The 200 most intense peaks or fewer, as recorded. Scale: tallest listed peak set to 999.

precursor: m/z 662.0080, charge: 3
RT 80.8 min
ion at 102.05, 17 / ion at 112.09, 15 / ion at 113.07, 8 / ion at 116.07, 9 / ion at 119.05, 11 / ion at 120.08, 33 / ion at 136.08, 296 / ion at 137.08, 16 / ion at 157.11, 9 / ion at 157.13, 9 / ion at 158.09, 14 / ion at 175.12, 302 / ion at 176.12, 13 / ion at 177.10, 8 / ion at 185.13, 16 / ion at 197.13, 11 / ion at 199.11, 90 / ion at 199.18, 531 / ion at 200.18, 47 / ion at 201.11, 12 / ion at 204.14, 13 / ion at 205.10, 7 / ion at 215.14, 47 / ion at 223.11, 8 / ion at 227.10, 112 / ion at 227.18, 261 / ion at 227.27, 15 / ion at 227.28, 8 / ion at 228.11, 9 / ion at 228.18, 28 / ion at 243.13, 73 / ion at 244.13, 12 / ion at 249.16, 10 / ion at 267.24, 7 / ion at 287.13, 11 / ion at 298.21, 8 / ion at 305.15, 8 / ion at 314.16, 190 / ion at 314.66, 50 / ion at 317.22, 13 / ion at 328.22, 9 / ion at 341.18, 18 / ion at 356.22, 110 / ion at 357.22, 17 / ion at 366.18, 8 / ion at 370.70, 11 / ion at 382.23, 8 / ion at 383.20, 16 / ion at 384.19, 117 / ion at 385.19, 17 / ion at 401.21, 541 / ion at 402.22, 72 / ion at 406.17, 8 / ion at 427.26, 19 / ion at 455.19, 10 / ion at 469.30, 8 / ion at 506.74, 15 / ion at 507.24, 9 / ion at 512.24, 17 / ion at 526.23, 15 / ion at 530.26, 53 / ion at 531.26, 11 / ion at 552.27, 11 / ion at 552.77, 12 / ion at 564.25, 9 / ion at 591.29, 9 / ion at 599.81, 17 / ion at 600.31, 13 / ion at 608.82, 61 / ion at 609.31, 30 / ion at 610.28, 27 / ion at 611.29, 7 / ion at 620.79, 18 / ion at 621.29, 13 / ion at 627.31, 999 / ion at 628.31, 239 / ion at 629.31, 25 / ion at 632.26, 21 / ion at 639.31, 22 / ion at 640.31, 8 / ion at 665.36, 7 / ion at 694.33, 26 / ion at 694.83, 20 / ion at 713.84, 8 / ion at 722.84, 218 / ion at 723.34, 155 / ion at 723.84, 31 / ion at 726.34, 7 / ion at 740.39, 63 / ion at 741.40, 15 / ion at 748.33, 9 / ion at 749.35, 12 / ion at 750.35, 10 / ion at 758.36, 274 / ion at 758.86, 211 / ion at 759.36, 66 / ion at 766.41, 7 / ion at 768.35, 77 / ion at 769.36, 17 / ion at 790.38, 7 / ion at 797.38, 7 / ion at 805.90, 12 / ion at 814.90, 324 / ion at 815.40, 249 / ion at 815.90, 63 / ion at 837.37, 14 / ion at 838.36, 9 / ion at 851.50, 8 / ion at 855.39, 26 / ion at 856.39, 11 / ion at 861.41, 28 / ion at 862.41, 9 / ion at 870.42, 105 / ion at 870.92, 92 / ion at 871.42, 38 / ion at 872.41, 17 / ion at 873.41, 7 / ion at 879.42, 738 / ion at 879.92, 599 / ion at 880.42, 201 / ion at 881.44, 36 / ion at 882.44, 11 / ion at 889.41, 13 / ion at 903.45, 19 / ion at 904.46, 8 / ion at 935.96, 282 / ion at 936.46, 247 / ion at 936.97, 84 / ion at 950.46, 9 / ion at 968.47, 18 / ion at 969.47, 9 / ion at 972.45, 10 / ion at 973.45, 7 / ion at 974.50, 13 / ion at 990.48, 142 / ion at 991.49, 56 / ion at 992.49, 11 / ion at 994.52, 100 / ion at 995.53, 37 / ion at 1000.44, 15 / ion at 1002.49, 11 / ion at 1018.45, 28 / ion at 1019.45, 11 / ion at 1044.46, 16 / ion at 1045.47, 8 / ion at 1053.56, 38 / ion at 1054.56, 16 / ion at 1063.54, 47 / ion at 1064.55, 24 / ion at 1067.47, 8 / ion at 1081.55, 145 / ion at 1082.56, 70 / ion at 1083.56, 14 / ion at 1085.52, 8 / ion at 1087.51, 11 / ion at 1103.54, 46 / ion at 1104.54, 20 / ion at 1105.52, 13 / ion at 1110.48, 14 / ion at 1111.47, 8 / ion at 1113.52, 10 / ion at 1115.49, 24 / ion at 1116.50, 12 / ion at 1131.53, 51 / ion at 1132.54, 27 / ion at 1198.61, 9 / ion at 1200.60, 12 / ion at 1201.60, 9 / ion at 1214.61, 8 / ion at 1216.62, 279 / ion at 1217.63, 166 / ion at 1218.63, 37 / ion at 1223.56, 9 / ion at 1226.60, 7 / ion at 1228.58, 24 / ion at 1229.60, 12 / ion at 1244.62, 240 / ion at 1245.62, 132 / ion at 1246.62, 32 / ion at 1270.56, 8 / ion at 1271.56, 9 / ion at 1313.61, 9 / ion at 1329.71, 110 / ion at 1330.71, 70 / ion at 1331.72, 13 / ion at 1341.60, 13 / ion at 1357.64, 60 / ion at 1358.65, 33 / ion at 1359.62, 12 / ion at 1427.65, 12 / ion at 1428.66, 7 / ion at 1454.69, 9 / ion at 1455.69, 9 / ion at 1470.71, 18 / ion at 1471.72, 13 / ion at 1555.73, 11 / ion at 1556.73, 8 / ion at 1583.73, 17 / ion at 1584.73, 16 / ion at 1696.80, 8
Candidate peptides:
  ILELAGFLDSYIPEPER and a sodium ion in place of a proton (+21.982 Da), position not fixed by the fragments | 90%
Matched peaks: 627.31 = y5, 879.42 = y15^2+, 879.92 = y15^2+ iso1, 401.21 = y3, 199.18 = a2, 814.90 = y14^2+, 175.12 = y1, 136.08 = Imm-Y, 935.96 = y16^2+, 1216.62 = a11, 758.36 = y13^2+, 227.18 = b2, 815.40 = y14^2+ iso1, 936.46 = y16^2+ iso1, 1244.62 = b11, 628.31 = y5 iso1, 722.84 = y12^2+, 758.86 = y13^2+ iso1, 880.42 = y15^2+ iso2, 314.16 = y5^2+, 1217.63 = a11 iso1, 723.34 = y12^2+ iso1, 1081.55 = b10, 990.48 = y8, 1245.62 = b11 iso1, 384.19 = y3-NH3, 227.10 = internal-PE, 356.22 = b3, 870.42 = y15-H2O^2+, 994.52 = b9, 870.92 = y15-H2O^2+ iso1, 199.11 = internal-PE-CO, 936.97 = y16^2+ iso2, 243.13 = internal-LE, 402.22 = y3 iso1, 1082.56 = b10 iso1, 759.36 = y13^2+ iso2, 740.39 = y6, 815.90 = y14^2+ iso2, 991.49 = y8 iso1, 530.26 = y4, 314.66 = y5^2+ iso1, 1063.54 = b10-H2O, 215.14 = internal-LE-CO, 200.18 = a2 iso1, 871.42 = y15-H2O^2+ iso2, 1053.56 = a10, 995.53 = b9 iso1, 1218.63 = a11 iso2, 120.08 = Imm-F, 1246.62 = b11 iso2, 723.84 = y12^2+ iso2, 610.28 = y5-NH3, 694.33 = y11^2+, 629.31 = y5 iso2, 1064.55 = b10-H2O iso1, 694.83 = y11^2+ iso1, 903.45 = y7, 427.26 = internal-LELA, 620.79 = y10^2+, 357.22 = b3 iso1, 512.24 = y4-H2O, 385.19 = y3-NH3 iso1, 102.05 = Imm-E, 383.20 = y3-H2O, 1054.56 = a10 iso1, 137.08 = Imm-Y iso1, 185.13 = internal-LA, 112.09 = Imm-R-NH3, 741.40 = y6 iso1, 1110.48 = y9-NH3, 158.09 = y1-NH3, 1083.56 = b10 iso2, 621.29 = y10^2+ iso1, 176.12 = y1 iso1, 749.35 = y13-H2O^2+, 805.90 = y14-H2O^2+, 201.11 = y3^2+, 1427.65 = y12-NH3, 531.26 = y4 iso1, 287.13 = y2-NH3, 992.49 = y8 iso2, 370.70 = y6^2+, 455.19 = internal-GFLD[Cation:Na], 564.25 = y9^2+, 157.13 = internal-LA-CO, 157.11 = y1-H2O, 328.22 = a3, 1223.56 = y10-NH3, 305.15 = y5-H2O^2+, 177.10 = internal-GF-CO, 713.84 = y12-H2O^2+, 469.30 = b4, 904.46 = y7 iso1, 1111.47 = y9-NH3 iso1, 611.29 = y5-NH3 iso1, 1226.60 = b11-H2O, 205.10 = internal-GF, 1428.66 = y12-NH3 iso1

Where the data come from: Peptides were produced with trypsin as the protease. Fragment ions were generated by HCD.